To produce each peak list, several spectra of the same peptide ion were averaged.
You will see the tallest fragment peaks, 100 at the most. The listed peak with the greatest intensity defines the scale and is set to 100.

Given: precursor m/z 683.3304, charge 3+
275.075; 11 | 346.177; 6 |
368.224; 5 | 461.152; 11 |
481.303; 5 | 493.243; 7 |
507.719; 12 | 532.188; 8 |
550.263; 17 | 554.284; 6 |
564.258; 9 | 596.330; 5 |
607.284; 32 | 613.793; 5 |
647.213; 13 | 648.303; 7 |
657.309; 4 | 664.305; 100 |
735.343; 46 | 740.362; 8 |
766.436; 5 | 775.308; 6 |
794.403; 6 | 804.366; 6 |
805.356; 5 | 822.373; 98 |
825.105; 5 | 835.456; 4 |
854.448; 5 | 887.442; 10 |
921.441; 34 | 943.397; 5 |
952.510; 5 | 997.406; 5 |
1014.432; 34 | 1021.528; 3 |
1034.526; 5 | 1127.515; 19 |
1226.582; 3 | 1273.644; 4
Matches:
1. NC[+57.0215]WADKPAAIVSAGGGFGGGR (99%)
Modified residues: carbamidomethylation on C2
Formula: C88H134N28O27S
Cleavages seen: 15 of 20
Interpreted peaks: 275.075: b2 | 346.177: y4 | 368.224: int(KPAA) | 461.152: b3 | 493.243: y5 | 507.719: b9++ | 532.188: b4 | 550.263: y6 | 564.258: b10++ | 607.284: y7 | 613.793: b11++ | 647.213: b5 | 648.303: b12-H2O++ | 657.309: b12++ | 664.305: y8 | 735.343: y9 | 775.308: b6 | 794.403: y18++ | 804.366: y10-H2O | 805.356: y10-H2O isotope | 822.373: y10 | 887.442: y19++ | 921.441: y11 | 943.397: b8 | 997.406: b9-NH3 | 1014.432: b9 | 1034.526: y12 | 1127.515: b10 | 1226.582: b11 | 1273.644: y15

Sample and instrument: Sample from Zea mays. The method of fragmentation was CID.